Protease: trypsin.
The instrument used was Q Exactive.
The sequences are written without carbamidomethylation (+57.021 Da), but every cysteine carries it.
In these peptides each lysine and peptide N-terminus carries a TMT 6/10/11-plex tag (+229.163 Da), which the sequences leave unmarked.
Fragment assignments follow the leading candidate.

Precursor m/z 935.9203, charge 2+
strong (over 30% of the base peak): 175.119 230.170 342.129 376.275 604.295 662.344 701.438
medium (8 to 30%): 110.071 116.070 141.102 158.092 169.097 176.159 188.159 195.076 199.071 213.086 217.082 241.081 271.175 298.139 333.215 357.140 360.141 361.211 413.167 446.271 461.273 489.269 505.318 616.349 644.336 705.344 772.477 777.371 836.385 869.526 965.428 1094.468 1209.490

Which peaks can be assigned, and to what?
{"175.119": "y1 +R", "446.271": "y4 +SAL", "662.344": "y6 +SE", "777.371": "y7 +N[+0.9840]", "361.211": "b1 +M", "489.269": "b2 +Q", "604.295": "b3 +D", "705.344": "b4 +T", "836.385": "b5 +M", "965.428": "b6 +E", "1094.468": "b7 +E", "1209.490": "b8 +N[+0.9840]", "158.092": "y1-NH3", "271.175": "y2-NH3", "644.336": "y6-H2O", "333.215": "a1", "461.273": "a2", "199.071": "internal DT-H2O", "217.082": "internal DT", "230.170": "intact tag"}

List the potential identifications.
{"MQDTMEEN[+0.9840]SESALR": "99%"}

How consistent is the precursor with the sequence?
From the calculated m/z, 935.9216, an error of -1.4 ppm follows.

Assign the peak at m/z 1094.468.
The ion b7 gives the peak at m/z 1094.468; it corresponds to the first 7 residues (MQDTMEE), charge 1+.

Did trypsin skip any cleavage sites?
Zero missed sites.